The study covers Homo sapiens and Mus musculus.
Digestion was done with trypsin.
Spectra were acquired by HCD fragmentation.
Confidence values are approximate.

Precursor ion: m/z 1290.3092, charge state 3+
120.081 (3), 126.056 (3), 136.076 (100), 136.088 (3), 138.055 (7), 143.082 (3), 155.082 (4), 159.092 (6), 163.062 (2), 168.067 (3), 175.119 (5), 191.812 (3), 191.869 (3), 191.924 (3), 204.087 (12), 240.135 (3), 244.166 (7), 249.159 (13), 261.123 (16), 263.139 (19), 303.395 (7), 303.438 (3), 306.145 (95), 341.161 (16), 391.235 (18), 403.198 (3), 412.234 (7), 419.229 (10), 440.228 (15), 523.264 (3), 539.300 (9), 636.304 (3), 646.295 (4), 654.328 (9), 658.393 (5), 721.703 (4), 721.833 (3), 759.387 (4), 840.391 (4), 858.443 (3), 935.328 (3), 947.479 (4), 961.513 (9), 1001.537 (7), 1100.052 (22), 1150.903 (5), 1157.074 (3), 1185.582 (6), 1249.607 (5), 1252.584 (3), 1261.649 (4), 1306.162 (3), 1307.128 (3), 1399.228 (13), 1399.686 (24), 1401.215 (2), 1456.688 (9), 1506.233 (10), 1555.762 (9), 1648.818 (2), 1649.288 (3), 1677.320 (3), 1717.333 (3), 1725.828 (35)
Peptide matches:
  AAYIPGWVVDGEIQGNPPRPEMTEATQPVLENFSR (confidence 99%)
Modified residues: none | Formula: C172H262N46O54S | Error: +4.3 ppm | Explained intensity: 67% | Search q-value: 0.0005 | Source protein: Chloride channel accessory 4B (Clca4b, Q3UW98) | Observed mass: 3867.906 Da
Annotated peaks:
120.081: imm. F
136.076: imm. Y
143.082: b2
155.082: internal PG
159.092: imm. W
175.119: y1
306.145: b3
341.161: internal PGW
391.235: a4
419.229: b4
440.228: internal PGWV
523.264: y4
539.300: internal PGWVV
654.328: internal PGWVVD
759.387: b7
858.443: b8
961.513: y8
1100.052: y19++
1157.074: y20++
1185.582: y21++
1249.607: y22++
1261.649: y11
1306.162: y23++
1456.688: y26++
1506.233: y27++
1555.762: y28++
1648.818: y29++
1677.320: y30++
1717.333: y31-NH3++
1725.828: y31++